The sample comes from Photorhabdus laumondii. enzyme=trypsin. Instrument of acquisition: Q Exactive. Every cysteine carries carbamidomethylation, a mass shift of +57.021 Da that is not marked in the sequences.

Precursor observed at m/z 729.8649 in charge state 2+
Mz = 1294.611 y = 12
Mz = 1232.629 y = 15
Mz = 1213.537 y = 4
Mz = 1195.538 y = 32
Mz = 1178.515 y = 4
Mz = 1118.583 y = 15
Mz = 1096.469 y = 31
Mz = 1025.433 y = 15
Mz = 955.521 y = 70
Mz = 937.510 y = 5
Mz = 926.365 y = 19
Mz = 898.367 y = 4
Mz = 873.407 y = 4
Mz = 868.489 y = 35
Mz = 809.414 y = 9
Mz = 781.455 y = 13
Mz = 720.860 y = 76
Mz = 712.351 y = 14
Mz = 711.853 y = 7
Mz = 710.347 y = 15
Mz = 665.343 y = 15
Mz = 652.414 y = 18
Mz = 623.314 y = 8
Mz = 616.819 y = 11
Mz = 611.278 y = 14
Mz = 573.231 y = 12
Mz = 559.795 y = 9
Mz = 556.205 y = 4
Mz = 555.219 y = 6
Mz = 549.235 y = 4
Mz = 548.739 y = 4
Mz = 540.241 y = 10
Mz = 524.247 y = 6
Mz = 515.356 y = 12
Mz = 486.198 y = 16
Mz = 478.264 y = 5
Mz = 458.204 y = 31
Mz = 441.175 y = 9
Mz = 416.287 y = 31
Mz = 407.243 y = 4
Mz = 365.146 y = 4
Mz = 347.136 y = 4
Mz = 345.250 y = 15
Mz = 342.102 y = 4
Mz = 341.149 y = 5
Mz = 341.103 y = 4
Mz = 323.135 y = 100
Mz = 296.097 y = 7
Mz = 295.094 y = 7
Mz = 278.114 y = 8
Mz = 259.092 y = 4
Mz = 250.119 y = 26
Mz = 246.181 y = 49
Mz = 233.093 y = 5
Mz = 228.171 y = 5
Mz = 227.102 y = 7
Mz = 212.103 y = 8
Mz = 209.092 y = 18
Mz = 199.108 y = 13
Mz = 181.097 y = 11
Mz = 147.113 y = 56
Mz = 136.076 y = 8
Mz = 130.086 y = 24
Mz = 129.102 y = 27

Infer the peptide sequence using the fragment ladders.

Precursor m/z 729.8649 at 2+ works out to 1457.715 Da neutral mass.

Start at 19.018 (water plus a proton) and follow the y series from the C-terminus:
y1 147.113: +128.095 = K
y2 246.181: +99.068 = V
y3 345.250: +99.069 = V
y4 416.287: +71.037 = A
y5 515.356: +99.069 = V
y6 652.414: +137.058 = H
y7 781.455: +129.041 = E
y8 868.489: +87.034 = S
y9 955.521: +87.032 = S
y10 1118.583: +163.062 = Y
y11 1232.629: +114.046 = N
The gap from the last y ion to the whole peptide (MH+) is 226.09, which corresponds to a gap, perhaps E + P

Reading from the N-terminal end, the b series starts at a proton (1.007):
b2 227.102: +226.095 = a gap, perhaps E + P
b3 341.149: +114.047 = N
b? 1213.537: +872.388 = a gap of unknown composition
Final b -> MH+ less water: 227.17 = a gap, perhaps K + V

Combined: (226.095 Da)NYSSEHVAVVK. These steps give only the mass of each gap.

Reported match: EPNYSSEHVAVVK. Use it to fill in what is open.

Gap 226.095 -> EP (226.095)
Its calculated mass is 1457.715 Da, and the precursor gives 1457.715.

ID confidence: very strong, 99%
Labelled peaks: y1+ 147.113; y2+ 246.181; y3+ 345.250; y4+ 416.287; y5+ 515.356; y6+ 652.414; y7+ 781.455; y8+ 868.489; y9+ 955.521; y9++ 478.264; y10+ 1118.583; y10++ 559.795; y11+ 1232.629; y11++ 616.819; y12++ 665.343; b2+ 227.102; b3+ 341.149; b11+ 1213.537; y1-H2O+ 129.102; y1-NH3+ 130.086; y2-H2O+ 228.171; y9-H2O+ 937.510; b2-H2O+ 209.092; b3-H2O+ 323.135; b4-H2O+ 486.198; b5-H2O+ 573.231; b8-H2O+ 926.365; b9-H2O+ 1025.433; b10-H2O+ 1096.469; b10-H2O++ 548.739; b10-NH3++ 549.235; b11-H2O+ 1195.538; b12-H2O+ 1294.611; a2+ 199.108; prec-H2O++ 720.860; internal PN 212.103; internal NY-CO 250.119; internal NY 278.114; internal NYS-H2O 347.136; internal NYS 365.146; internal HVAV 407.243; internal SSEH 441.175; Y immonium 136.076